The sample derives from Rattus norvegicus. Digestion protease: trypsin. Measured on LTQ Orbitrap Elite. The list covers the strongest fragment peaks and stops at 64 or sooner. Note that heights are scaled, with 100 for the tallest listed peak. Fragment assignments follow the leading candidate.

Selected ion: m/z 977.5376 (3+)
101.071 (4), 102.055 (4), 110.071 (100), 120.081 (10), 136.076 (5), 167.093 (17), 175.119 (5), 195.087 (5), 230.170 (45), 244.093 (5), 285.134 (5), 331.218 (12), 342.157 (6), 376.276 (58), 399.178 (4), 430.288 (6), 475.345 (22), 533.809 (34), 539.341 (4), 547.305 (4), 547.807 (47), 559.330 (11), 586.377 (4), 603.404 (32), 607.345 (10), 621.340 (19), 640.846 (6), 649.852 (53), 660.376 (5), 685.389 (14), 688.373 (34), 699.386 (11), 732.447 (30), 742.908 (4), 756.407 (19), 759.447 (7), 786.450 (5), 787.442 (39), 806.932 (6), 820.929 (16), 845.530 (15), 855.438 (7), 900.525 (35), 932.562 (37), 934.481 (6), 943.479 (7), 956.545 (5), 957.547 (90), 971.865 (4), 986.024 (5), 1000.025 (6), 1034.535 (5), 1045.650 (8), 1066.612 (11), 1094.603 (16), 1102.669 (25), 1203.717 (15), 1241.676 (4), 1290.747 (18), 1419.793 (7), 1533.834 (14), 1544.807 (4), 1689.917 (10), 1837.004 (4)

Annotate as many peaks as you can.
Imm-Q (101.071), Imm-E (102.055), Imm-H (110.071), Imm-F (120.081), internal-GH-CO (167.093), internal-GH (195.087), tag ion (230.170), internal-NE (244.093), internal-HF (285.134), b1 (331.218), internal-GHF (342.157), y1 (376.276), internal-GHFG (399.178), b2 (430.288), y2 (475.345), b8^2 (547.807), b3 (559.330), y3-NH3 (586.377), y3 (603.404), b9^2 (621.340), b10-H2O^2 (640.846), b10^2 (649.852), a4 (660.376), b4 (688.373), b11^2 (699.386), y4 (732.447), b12^2 (756.407), a5 (759.447), b5 (787.442), b13^2 (820.929), y5 (845.530), b14-H2O^2 (855.438), b6 (900.525), y6 (932.562), b16-H2O^2 (934.481), b16^2 (943.479), b7 (957.547), parent-NH3^3 (971.865), b17^2 (1000.025), b18-H2O^2 (1034.535), y7 (1045.650), a8 (1066.612), b8 (1094.603), y8 (1102.669), y9 (1203.717), b9 (1241.676), y10 (1290.747), y11 (1419.793), y12 (1533.834), y14 (1689.917), y15 (1837.004)

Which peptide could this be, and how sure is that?
(tmt)-TVEEVLGHFGVNESTGLSLEQVK(tmt), probability 99%

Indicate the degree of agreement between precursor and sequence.
Referenced to the computed m/z of 977.5340, the error is +3.7 ppm.

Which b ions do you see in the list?
b1, b2, b3, b4, b5, b6, b7, b8, b9, b10, b11, b12, b13, b16 and b17.

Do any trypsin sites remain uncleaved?
The peptide contains none.